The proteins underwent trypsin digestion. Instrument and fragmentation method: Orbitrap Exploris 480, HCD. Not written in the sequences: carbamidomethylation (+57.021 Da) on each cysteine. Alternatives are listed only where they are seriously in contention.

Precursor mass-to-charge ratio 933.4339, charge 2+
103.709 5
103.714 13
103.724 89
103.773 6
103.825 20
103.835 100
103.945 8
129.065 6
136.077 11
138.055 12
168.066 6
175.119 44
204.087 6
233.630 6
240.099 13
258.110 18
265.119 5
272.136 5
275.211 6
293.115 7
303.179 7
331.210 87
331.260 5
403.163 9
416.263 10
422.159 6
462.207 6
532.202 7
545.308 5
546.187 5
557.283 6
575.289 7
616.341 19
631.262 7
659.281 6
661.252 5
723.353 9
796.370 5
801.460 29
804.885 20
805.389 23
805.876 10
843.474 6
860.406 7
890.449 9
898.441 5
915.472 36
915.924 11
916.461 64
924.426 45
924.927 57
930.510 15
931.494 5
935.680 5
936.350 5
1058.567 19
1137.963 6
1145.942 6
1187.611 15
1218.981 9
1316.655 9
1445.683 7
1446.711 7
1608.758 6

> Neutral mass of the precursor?
1864.853 Da, where the mass equals 2 times (m/z − 1.00728).

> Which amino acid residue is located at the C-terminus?
Arginine (R).

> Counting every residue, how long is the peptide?
Number of residues: 15.

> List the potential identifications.
EQYEEEQEGKAELQR (prob. 0.99)

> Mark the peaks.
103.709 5 unknown
103.714 13 unknown
103.724 89 unknown
103.773 6 unknown
103.825 20 unknown
103.835 100 unknown
103.945 8 unknown
129.065 6 unknown
136.077 11 Y immonium
138.055 12 unknown
168.066 6 unknown
175.119 44 y_1
204.087 6 unknown
233.630 6 unknown
240.099 13 b_2-H2O
258.110 18 b_2
265.119 5 unknown
272.136 5 unknown
275.211 6 unknown
293.115 7 unknown
303.179 7 y_2
331.210 87 unknown
331.260 5 unknown
403.163 9 b_3-H2O
416.263 10 y_3
422.159 6 internal YEE
462.207 6 unknown
532.202 7 b_4-H2O
545.308 5 y_4
546.187 5 unknown
557.283 6 unknown
575.289 7 unknown
616.341 19 y_5
631.262 7 unknown
659.281 6 unknown
661.252 5 b_5-H2O
723.353 9 y_12++
796.370 5 y_13-NH3++
801.460 29 y_7
804.885 20 y_13++
805.389 23 y_13++ 13C
805.876 10 unknown
843.474 6 unknown
860.406 7 y_14-NH3++
890.449 9 unknown
898.441 5 unknown
915.472 36 unknown
915.924 11 unknown
916.461 64 unknown
924.426 45 parent-H2O++
924.927 57 parent-NH3++
930.510 15 y_8
931.494 5 unknown
935.680 5 unknown
936.350 5 b_7
1058.567 19 y_9
1137.963 6 unknown
1145.942 6 unknown
1187.611 15 y_10
1218.981 9 unknown
1316.655 9 y_11
1445.683 7 y_12
1446.711 7 unknown
1608.758 6 y_13

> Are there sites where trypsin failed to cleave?
1, located after K10.

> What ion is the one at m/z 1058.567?
At m/z 1058.567: y_9, corresponding to the last 9 residues (QEGKAELQR), charge 1+.

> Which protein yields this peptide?
Myosin-3 (Myh3, P13541), residues 1346 to 1360; the same sequence is also encoded elsewhere (other genes: 2).

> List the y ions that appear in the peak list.
y1, y2, y3, y4, y5, y7, y8, y9, y10, y11, y12 and y13.